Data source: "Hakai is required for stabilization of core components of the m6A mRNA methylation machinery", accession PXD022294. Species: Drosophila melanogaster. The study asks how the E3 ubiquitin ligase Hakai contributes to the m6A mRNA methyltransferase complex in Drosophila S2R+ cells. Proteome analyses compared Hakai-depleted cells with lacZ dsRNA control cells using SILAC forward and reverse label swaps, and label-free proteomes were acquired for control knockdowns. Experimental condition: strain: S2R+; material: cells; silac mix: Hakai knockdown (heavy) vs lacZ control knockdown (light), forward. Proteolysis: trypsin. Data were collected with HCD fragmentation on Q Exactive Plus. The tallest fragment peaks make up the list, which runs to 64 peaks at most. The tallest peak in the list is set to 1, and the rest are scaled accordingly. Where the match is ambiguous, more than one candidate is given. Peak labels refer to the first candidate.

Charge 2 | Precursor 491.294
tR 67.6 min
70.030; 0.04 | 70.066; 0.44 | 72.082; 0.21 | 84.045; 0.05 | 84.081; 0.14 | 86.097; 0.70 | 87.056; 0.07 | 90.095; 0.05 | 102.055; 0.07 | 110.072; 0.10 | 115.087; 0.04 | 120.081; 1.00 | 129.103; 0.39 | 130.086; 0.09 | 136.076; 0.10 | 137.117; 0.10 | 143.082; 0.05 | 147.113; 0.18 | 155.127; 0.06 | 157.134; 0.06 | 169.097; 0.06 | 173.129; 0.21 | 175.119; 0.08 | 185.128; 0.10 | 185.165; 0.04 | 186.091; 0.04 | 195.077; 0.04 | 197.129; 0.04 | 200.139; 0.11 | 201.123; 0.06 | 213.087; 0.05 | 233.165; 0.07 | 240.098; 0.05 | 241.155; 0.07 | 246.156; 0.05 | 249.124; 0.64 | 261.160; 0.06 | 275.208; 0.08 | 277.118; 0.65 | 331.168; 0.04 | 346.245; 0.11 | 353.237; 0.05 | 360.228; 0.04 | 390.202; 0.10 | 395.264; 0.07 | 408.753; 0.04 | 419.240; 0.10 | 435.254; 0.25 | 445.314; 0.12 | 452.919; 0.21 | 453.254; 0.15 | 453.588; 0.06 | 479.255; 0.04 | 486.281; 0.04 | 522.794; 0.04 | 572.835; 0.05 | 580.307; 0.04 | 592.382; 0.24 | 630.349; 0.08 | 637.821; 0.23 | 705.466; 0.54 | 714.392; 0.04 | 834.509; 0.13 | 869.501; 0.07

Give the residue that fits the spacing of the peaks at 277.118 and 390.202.
Taking the difference yields 113.084, in agreement with leucine or isoleucine (L/I), residue mass 113.084.

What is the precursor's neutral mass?
980.573 Da, the result of (m/z minus 1.00728) times 2.

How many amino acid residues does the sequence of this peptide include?
It has 8 residues.

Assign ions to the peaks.
147.113 = y1; 275.208 = y2; 346.245 = y3; 445.314 = y4; 592.382 = y5; 705.466 = y6; 353.237 = y6++; 834.509 = y7; 277.118 = b2; 390.202 = b3; 129.103 = y1-H2O; 130.086 = y1-NH3; 408.753 = y7-H2O++; 249.124 = a2; 200.139 = int(AK); 233.165 = int(LF-CO); 261.160 = int(LF); 360.228 = int(LFV); 72.082 = imm(V); 84.045 = imm(E-H2O); 84.081 = imm(K-NH3); 86.097 = imm(L/I); 102.055 = imm(E); 120.081 = imm(F)

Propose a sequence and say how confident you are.
FELFVAKK
Match probability: 0.99
Other contenders: none found